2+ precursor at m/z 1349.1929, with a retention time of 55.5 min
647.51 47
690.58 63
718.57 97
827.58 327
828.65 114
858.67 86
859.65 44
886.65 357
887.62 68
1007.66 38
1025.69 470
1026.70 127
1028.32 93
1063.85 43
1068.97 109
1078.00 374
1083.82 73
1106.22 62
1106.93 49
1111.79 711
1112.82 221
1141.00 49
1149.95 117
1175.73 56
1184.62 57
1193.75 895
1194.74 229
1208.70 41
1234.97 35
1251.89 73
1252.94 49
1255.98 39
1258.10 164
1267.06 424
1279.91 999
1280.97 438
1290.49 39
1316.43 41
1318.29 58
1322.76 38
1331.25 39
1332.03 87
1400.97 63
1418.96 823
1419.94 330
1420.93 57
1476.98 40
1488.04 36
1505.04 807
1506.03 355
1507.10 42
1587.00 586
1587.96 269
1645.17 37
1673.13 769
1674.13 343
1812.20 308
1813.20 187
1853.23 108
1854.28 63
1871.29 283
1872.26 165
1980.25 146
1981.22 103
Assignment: RPPPAQAPAPQPAPQPAPTPSVGSSFF - 99%
Elemental formula: C124H185N33O35
Error: +0.1 ppm
Explained intensity: 92%
Cleavages seen: 12 of 26
From protein: Synapsin-2 (Syn2, Q64332)
Organism: Mus musculus
Cleavage: one end was not made by the enzyme
Residues whose order the peaks leave open: R1-Q6, P8-A9, P10-Q11, P12-A13, P14-Q15, P16-A17, P18-T19, P20-S21, G23-S24, S25-F26
Matched peaks: 647.51 = b6; 690.58 = a7; 718.57 = b7; 827.58 = y8; 828.65 = y8+i; 858.67 = a9; 886.65 = b9; 887.62 = b9+i; 1007.66 = y10-H2O; 1025.69 = y10; 1026.70 = y10+i; 1028.32 = b21²⁺; 1068.97 = b22-H2O²⁺; 1078.00 = b22²⁺; 1083.82 = a11; 1111.79 = b11; 1112.82 = b11+i; 1149.95 = b24²⁺; 1175.73 = y12-H2O; 1193.75 = y12; 1194.74 = y12+i; 1251.89 = a13; 1267.06 = b26²⁺; 1279.91 = b13; 1280.97 = b13+i; 1400.97 = y14-H2O; 1418.96 = y14; 1419.94 = y14+i; 1476.98 = a15; 1488.04 = b15-NH3; 1505.04 = b15; 1506.03 = b15+i; 1587.00 = y16; 1587.96 = y16+i; 1645.17 = a17; 1673.13 = b17; 1674.13 = b17+i; 1812.20 = y18; 1813.20 = y18+i; 1853.23 = b19-H2O; 1871.29 = b19; 1872.26 = b19+i; 1980.25 = y20; 1981.22 = y20+i

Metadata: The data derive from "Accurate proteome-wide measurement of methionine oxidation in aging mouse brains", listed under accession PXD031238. Origin (species): Mus musculus. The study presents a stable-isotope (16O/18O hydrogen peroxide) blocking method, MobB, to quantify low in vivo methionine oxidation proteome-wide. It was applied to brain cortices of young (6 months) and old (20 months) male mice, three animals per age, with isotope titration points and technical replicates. Experimental condition: strain: C57BL/6; material: brain cortex. enzyme=trypsin. The fragmentation method was CID, and the measurements were made on Orbitrap Fusion Lumos. MS2 resolution: low (0.5 m/z tolerance).